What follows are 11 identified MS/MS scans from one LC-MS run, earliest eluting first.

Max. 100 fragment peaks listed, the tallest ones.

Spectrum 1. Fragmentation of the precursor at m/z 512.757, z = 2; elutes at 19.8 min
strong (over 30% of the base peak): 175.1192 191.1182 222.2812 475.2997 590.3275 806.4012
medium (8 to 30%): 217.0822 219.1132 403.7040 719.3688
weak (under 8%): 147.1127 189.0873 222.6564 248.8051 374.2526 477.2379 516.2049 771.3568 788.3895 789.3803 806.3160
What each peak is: 175.1192 y_1, 374.2526 y_3, 475.2997 y_4, 590.3275 y_5, 719.3688 y_6, 806.4012 y_7, 403.7040 y_7(2+), 477.2379 y_8(2+), 219.1132 b_2, 788.3895 y_7-H2O, 789.3803 y_7-NH3, 191.1182 a_2, 189.0873 internal SE-CO, 217.0822 internal SE
Leading candidate: AFSEDTAKR (almost certain)
Source protein: glutamate synthase (ferredoxin) (KK1_032080, A0A151RUY7)
Position in protein: 877-885

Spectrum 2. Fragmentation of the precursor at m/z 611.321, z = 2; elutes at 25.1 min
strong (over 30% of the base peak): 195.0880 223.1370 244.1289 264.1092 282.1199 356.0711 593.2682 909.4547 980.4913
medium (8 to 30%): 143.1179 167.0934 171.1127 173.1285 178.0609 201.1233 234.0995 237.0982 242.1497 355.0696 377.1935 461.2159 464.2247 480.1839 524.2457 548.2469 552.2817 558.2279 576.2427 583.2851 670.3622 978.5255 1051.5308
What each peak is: 244.1289 y_2, 552.2817 y_5, 909.4547 y_8, 980.4913 y_9, 1051.5308 y_10, 171.1127 b_2, 242.1497 b_3, 670.3622 b_7, 143.1179 a_2
Leading candidate: VAAANSRPPNPQ (highly likely)
Source protein: pyruvate decarboxylase (KK1_035244, A0A151RLA2)
Position in protein: 560-571

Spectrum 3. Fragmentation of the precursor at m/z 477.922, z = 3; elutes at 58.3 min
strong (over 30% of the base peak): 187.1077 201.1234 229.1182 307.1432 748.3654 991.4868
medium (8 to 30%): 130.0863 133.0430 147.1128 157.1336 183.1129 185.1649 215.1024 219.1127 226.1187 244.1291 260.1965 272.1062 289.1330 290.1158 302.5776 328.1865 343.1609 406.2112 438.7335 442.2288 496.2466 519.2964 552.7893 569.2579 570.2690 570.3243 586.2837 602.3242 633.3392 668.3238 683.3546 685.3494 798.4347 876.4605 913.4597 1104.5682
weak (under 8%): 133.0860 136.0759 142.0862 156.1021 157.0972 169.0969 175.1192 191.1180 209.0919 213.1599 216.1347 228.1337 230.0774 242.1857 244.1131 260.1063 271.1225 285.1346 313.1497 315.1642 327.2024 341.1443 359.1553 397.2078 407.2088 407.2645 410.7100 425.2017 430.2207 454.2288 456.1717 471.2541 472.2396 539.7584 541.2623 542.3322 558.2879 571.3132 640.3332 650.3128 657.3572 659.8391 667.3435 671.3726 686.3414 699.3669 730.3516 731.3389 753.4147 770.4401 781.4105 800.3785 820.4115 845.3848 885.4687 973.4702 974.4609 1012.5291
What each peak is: 147.1128 y_1, 307.1432 y_2, 406.2112 y_3, 519.2964 y_4, 633.3392 y_5, 748.3654 y_6, 876.4605 y_7, 438.7335 y_7(2+), 991.4868 y_8, 496.2466 y_8(2+), 1104.5682 y_9, 552.7893 y_9(2+), 602.3242 y_10(2+), 659.8391 y_11(2+), 229.1182 b_2, 328.1865 b_3, 913.4597 b_8, 130.0863 y_1-NH3, 289.1330 y_2-H2O, 290.1158 y_2-NH3, 730.3516 y_6-H2O, 731.3389 y_6-NH3, 430.2207 y_7-NH3(2+), 973.4702 y_8-H2O, 974.4609 y_8-NH3, 781.4105 b_7-H2O, 201.1234 a_2, 885.4687 a_8, 185.1649 internal VL-CO, 187.1077 internal DV-CO, 213.1599 internal VL, 215.1024 internal DV, 216.1347 internal DK-CO, 228.1337 internal NL, 230.0774 internal DN, 244.1291 internal DK, 260.1063 internal VC(+57.02), 327.2024 internal NLV, 343.1609 internal DNL, 359.1553 internal DKD, 442.2288 internal DNLV, 471.2541 internal KDNL, 472.2396 internal LDKD, 133.0430 C(cam) immonium
Leading candidate: IDVLDKDNLVC(+57.02)K (almost certain)
Source protein: Bet v I/Major latex protein domain-containing protein (KK1_004433, A0A151STQ2)
Position in protein: 72-83

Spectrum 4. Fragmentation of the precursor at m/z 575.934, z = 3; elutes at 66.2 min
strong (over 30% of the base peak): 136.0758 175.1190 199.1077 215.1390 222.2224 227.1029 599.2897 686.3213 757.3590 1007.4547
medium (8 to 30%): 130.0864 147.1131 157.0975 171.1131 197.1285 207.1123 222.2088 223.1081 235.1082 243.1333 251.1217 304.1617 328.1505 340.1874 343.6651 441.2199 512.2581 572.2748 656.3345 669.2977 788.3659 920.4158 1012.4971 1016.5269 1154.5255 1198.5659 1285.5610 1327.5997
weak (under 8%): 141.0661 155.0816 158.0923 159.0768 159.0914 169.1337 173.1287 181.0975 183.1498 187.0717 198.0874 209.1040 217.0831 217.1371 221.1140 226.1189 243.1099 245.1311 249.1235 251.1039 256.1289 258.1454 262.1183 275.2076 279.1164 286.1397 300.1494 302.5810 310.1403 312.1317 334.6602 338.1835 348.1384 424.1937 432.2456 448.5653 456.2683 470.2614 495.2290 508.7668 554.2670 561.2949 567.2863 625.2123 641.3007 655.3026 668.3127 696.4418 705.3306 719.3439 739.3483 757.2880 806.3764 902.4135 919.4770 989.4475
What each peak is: 175.1190 y_1, 304.1617 y_2, 441.2199 y_3, 221.1140 y_3(2+), 512.2581 y_4, 599.2897 y_5, 300.1494 y_5(2+), 686.3213 y_6, 343.6651 y_6(2+), 757.3590 y_7, 920.4158 y_8, 1007.4547 y_9, 1154.5255 y_10, 199.1077 b_2, 328.1505 b_3, 572.2748 b_5, 719.3439 b_6, 806.3764 b_7, 158.0923 y_1-NH3, 424.1937 y_3-NH3, 495.2290 y_4-NH3, 668.3127 y_6-H2O, 669.2977 y_6-NH3, 334.6602 y_6-H2O(2+), 739.3483 y_7-H2O, 902.4135 y_8-H2O, 989.4475 y_9-H2O, 181.0975 b_2-H2O, 310.1403 b_3-H2O, 554.2670 b_5-H2O, 788.3659 b_7-H2O, 171.1131 a_2, 141.0661 internal AS-H2O, 159.0768 internal AS, 207.1123 internal FS-CO, 209.1040 internal AH, 215.1390 internal EL-CO, 217.1371 internal LM-CO, 223.1081 internal SY-CO, 227.1029 internal PE, 235.1082 internal FS, 243.1333 internal EL, 245.1311 internal LM, 251.1039 internal SY, 251.1217 internal MF-CO, 279.1164 internal MF, 340.1874 internal PEL, 705.3306 internal PELMFS, 136.0758 Y immonium
Leading candidate: TPELMFSYASSAHER (almost certain)
Source protein: phosphoribosylaminoimidazole carboxylase (KK1_007170, A0A151U5B8)
Position in protein: 523-537

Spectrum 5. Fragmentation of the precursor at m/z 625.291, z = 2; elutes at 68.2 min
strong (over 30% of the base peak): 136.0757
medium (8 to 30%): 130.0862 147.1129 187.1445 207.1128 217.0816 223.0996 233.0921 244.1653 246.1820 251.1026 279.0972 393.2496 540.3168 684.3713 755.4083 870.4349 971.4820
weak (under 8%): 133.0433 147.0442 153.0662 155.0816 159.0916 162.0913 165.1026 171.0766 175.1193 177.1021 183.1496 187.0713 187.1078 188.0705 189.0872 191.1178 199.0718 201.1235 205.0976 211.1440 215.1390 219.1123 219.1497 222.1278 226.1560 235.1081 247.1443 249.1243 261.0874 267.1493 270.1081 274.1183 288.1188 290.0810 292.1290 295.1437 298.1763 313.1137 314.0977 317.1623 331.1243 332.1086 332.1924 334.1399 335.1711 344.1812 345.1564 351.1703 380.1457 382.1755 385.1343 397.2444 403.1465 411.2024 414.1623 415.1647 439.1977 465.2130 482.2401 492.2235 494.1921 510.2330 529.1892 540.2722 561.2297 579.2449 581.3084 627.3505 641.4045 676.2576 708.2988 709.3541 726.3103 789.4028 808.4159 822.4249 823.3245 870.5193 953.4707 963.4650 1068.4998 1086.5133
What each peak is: 147.1129 y_1, 246.1820 y_2, 393.2496 y_3, 540.3168 y_4, 627.3505 y_5, 684.3713 y_6, 755.4083 y_7, 870.4349 y_8, 971.4820 y_9, 1086.5133 y_10, 279.0972 b_2, 380.1457 b_3, 130.0862 y_1-NH3, 953.4707 y_9-H2O, 1068.4998 y_10-H2O, 261.0874 b_2-H2O, 251.1026 a_2, 187.0713 internal DA, 189.0872 internal DT-CO, 199.0718 internal DT-H2O, 207.1128 internal SF-CO, 217.0816 internal DT, 219.1497 internal FV-CO, 235.1081 internal SF, 247.1443 internal FV, 267.1493 internal FF-CO, 270.1081 internal TDA-H2O, 274.1183 internal GSF-H2O, 288.1188 internal TDA, 292.1290 internal GSF, 295.1437 internal FF, 314.0977 internal DTD-H2O, 331.1243 internal DAGS, 332.1086 internal DTD, 382.1755 internal SFF, 403.1465 internal DTDA, 439.1977 internal GSFF, 136.0757 Y immonium
Leading candidate: YDTDAGSFFVK (almost certain)
Source protein: Protein-ribulosamine 3-kinase, chloroplastic (KK1_021235, A0A151UCF8)
Position in protein: 71-81

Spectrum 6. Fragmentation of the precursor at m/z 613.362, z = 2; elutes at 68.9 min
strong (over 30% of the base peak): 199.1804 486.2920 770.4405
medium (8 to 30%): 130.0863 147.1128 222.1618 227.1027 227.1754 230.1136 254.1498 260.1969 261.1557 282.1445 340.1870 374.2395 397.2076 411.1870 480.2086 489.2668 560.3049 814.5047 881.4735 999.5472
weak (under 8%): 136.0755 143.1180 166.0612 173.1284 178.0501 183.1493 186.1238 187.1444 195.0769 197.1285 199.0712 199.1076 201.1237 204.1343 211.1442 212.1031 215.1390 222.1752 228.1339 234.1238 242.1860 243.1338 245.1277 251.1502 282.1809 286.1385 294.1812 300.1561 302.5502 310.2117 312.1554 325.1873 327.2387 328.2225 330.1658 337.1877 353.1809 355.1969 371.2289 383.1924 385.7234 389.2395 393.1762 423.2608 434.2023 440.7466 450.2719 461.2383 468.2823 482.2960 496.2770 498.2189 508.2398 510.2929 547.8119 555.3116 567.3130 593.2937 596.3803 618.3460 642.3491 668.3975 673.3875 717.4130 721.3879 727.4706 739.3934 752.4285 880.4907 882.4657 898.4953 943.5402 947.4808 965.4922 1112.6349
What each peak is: 147.1128 y_1, 204.1343 y_2, 261.1557 y_3, 374.2395 y_4, 489.2668 y_5, 560.3049 y_6, 673.3875 y_7, 770.4405 y_8, 385.7234 y_8(2+), 898.4953 y_9, 999.5472 y_10, 1112.6349 y_11, 227.1754 b_2, 328.2225 b_3, 130.0863 y_1-NH3, 186.1238 y_2-H2O, 752.4285 y_8-H2O, 880.4907 y_9-H2O, 881.4735 y_9-NH3, 440.7466 y_9-H2O(2+), 547.8119 y_11-H2O(2+), 310.2117 b_3-H2O, 199.1804 a_2, 183.1493 internal PL-CO, 187.1444 internal LT-CO, 197.1285 internal LT-H2O, 211.1442 internal PL, 212.1031 internal TQ-H2O, 215.1390 internal LT, 228.1339 internal IGG, 230.1136 internal TQ, 282.1809 internal PLA, 286.1385 internal DIG, 300.1561 internal LAD, 397.2076 internal PLAD, 510.2929 internal PLADI, 567.3130 internal PLADIG
Leading candidate: ILTQPLADIGGK (almost certain)
Source protein: Porphobilinogen deaminase, chloroplastic (KK1_025388, A0A151SCZ0)
Position in protein: 95-106

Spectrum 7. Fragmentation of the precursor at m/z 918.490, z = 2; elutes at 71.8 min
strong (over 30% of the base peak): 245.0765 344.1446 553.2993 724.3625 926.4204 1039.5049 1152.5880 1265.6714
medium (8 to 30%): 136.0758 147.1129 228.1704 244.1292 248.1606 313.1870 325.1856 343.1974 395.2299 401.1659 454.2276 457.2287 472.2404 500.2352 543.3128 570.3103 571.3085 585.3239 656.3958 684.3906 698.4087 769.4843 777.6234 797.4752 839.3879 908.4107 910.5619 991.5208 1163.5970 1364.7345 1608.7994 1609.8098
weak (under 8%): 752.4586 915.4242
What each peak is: 147.1129 y_1, 248.1606 y_2, 395.2299 y_3, 553.2993 y_5, 724.3625 y_7, 839.3879 y_8, 926.4204 y_9, 1039.5049 y_10, 1152.5880 y_11, 1265.6714 y_12, 1364.7345 y_13, 1608.7994 y_15, 228.1704 b_2, 343.1974 b_3, 472.2404 b_4, 571.3085 b_5, 684.3906 b_6, 797.4752 b_7, 910.5619 b_8, 585.3239 b_11(2+), 908.4107 y_9-H2O, 325.1856 b_3-H2O, 454.2276 b_4-H2O, 543.3128 a_5, 656.3958 a_6, 769.4843 a_7, 244.1292 internal KD, 245.0765 internal DE, 344.1446 internal DEV, 457.2287 internal DEVL, 1609.8098 y_15 isotope
Leading candidate: VKDEVLLLSDGNGTFTK (almost certain)
Source protein: Glutaredoxin-dependent peroxiredoxin (KK1_010182, A0A151TVB0)
Position in protein: 139-155

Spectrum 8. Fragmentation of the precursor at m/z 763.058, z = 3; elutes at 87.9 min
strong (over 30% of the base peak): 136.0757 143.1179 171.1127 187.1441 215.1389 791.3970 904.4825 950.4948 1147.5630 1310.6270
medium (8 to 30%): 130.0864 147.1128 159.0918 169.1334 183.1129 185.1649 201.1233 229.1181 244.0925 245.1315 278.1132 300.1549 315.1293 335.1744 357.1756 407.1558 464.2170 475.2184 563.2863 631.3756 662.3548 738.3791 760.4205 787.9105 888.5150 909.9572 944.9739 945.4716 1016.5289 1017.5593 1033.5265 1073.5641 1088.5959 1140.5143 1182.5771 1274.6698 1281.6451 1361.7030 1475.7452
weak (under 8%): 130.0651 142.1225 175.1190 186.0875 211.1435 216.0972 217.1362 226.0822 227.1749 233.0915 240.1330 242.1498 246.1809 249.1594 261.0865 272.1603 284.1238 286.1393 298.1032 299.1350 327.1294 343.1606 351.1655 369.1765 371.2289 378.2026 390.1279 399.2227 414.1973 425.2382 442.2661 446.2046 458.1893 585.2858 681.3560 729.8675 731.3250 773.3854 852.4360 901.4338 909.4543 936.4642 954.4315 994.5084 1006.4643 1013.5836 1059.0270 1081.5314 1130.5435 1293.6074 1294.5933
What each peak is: 147.1128 y_1, 246.1809 y_2, 631.3756 y_6, 760.4205 y_7, 888.5150 y_8, 1017.5593 y_9, 1088.5959 y_10, 1274.6698 y_11, 1361.7030 y_12, 681.3560 y_12(2+), 1475.7452 y_13, 738.3791 y_13(2+), 787.9105 y_14(2+), 852.4360 y_15(2+), 909.4543 y_16(2+), 944.9739 y_17(2+), 994.5084 y_18(2+), 1059.0270 y_19(2+), 171.1127 b_2, 300.1549 b_3, 399.2227 b_4, 130.0864 y_1-NH3, 729.8675 y_13-NH3(2+), 936.4642 y_17-NH3(2+), 143.1179 a_2, 272.1603 a_3, 371.2289 a_4, 315.1293 internal ANE, 343.1606 internal NEV, 414.1973 internal EVAN, 159.0918 W immonium, 909.9572 y_16(2+) isotope, 945.4716 y_17(2+) isotope
Leading candidate: AVEVANEVNSWAEKETNGLVK (almost certain)
Source protein: Serpin-ZX (KK1_019150, A0A151TBW6)
Position in protein: 131-151

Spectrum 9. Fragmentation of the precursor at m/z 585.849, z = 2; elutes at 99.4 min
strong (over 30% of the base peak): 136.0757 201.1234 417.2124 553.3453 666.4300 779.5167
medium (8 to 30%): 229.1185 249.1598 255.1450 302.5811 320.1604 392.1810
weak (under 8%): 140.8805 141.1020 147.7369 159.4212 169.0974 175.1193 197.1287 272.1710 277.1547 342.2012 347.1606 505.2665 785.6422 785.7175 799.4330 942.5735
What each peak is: 175.1193 y_1, 272.1710 y_2, 553.3453 y_5, 666.4300 y_6, 779.5167 y_7, 942.5735 y_8, 229.1185 b_2, 392.1810 b_3, 505.2665 b_4, 255.1450 y_2-NH3, 201.1234 a_2, 141.1020 internal PA-CO, 169.0974 internal PA, 249.1598 internal LY-CO, 277.1547 internal LY, 136.0757 Y immonium
Leading candidate: DLYLLPALPR (almost certain)
Source protein: Alpha-L-fucosidase 2 (KK1_008039, A0A151U7Q5)
Position in protein: 1393-1402

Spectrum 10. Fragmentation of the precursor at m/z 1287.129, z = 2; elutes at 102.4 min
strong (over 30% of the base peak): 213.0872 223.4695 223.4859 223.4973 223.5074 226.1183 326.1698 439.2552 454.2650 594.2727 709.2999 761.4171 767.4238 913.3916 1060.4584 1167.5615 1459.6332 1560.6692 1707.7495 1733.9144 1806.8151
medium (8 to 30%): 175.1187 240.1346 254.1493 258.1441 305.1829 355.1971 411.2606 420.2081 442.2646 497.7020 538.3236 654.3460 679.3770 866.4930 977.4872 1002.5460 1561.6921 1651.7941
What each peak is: 305.1829 y_3, 420.2081 y_4, 594.2727 y_6, 709.2999 y_7, 913.3916 y_9, 1060.4584 y_10, 1459.6332 y_14, 1560.6692 y_15, 1707.7495 y_16, 1806.8151 y_17, 654.3460 b_6, 767.4238 b_7, 866.4930 b_8, 326.1698 internal PDL, 355.1971 internal EKP, 439.2552 internal PDLI, 454.2650 internal KPDL, 538.3236 internal PDLIV
Leading candidate: AEKPDLIVFTGDNIFGFDSSDSAK (highly likely)
Source protein: Inactive purple acid phosphatase 29 (KK1_038952, A0A151RB47)
Position in protein: 106-129

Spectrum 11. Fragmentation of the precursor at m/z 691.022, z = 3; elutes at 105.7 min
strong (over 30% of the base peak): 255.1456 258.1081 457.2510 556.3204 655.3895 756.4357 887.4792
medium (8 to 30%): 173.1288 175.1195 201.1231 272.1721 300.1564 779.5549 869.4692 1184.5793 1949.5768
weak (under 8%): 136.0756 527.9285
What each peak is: 175.1195 y_1, 272.1721 y_2, 457.2510 y_4, 556.3204 y_5, 655.3895 y_6, 756.4357 y_7, 887.4792 y_8, 258.1081 b_3, 1184.5793 b_12, 255.1456 y_2-NH3, 869.4692 y_8-H2O, 173.1288 internal LS-CO, 201.1231 internal LS, 300.1564 internal GEL
Leading candidate: AGELSAAELDNLMTVVANPR (highly likely)

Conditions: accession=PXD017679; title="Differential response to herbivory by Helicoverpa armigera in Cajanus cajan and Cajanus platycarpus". The sample was obtained from Cajanus cajan. Leaf protein extraction, FASP digestion with trypsin, C18 stage-tip cleanup, LC-MS/MS on Q Exactive HF. Sample details: material: leaf. Enzyme: trypsin. MS used: Q Exactive HF.